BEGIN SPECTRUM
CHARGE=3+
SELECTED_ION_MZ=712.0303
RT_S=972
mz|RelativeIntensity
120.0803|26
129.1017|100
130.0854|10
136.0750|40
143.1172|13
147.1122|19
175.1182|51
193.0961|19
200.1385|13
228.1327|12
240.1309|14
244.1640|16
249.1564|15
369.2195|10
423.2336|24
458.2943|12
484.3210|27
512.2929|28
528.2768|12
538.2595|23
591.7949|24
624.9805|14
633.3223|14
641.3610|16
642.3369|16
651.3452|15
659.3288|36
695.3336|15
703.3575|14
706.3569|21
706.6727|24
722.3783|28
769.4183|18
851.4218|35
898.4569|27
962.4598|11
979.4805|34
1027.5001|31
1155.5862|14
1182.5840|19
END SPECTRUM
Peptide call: IREEIQEEKQEAIDTFR, probability 0.99
Calculated mass: 2133.0702 Da
Backbone bonds with an ion: 12 of 16
Measured neutral mass: 2133.069 Da
Peak identities: 175.12 (y1); 851.42 (y7); 979.48 (y8); 1027.50 (b8); 722.38 (y6); 898.46 (b7); 120.08 (F immonium); 423.23 (y3); 538.26 (y4); 706.36 (p-NH3³⁺); 769.42 (b6); 642.34 (b10²⁺); 641.36 (b5); 651.35 (y5); 633.32 (b10-H2O²⁺); 1155.59 (b9); 528.28 (b4); 962.46 (y8-NH3)

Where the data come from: Material from Arabidopsis thaliana was analysed. Conditions of this sample: material: anthers; time: flower stage 12-15; extract: immunoprecipitate. Protease: trypsin. Instrument: LTQ, HCD.